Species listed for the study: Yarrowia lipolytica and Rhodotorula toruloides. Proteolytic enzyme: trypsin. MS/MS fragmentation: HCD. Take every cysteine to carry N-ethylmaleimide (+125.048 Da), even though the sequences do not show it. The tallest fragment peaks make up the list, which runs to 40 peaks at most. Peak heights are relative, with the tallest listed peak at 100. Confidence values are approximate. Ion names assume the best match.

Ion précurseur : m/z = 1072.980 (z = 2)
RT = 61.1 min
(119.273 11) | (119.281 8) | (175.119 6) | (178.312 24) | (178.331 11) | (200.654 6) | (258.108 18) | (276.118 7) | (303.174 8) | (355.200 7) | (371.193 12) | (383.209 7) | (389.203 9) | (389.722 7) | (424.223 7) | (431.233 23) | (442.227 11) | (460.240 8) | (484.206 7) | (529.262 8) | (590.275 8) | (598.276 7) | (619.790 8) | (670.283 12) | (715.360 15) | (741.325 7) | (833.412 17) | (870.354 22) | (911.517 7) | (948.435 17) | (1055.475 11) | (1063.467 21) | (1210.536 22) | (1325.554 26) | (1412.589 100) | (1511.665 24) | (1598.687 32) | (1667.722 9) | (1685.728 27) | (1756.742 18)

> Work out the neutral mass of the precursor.
2143.945 Da [(m/z − 1.00728) × 2].

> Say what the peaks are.
175.119,y1
258.108,b3-H2O
276.118,b3
303.174,y3
371.193,b4-H2O
389.203,b4
431.233,y4
442.227,b5-H2O
460.240,b5
529.262,b6-H2O
715.360,b8-H2O
833.412,y8
948.435,y9
1063.467,y10
1210.536,y11
1325.554,y12
1412.589,y13
1511.665,y14
1598.687,y15
1667.722,y16-H2O
1685.728,y16
1756.742,y17

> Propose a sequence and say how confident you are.
* SSTLASSVSDFDDSSLDQGAR (firm)

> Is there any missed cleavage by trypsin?
The peptide contains none.

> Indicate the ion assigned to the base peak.
The peak at m/z 1412.589 belongs to y13, i.e. the last 13 residues (SDFDDSSLDQGAR), charge 1+.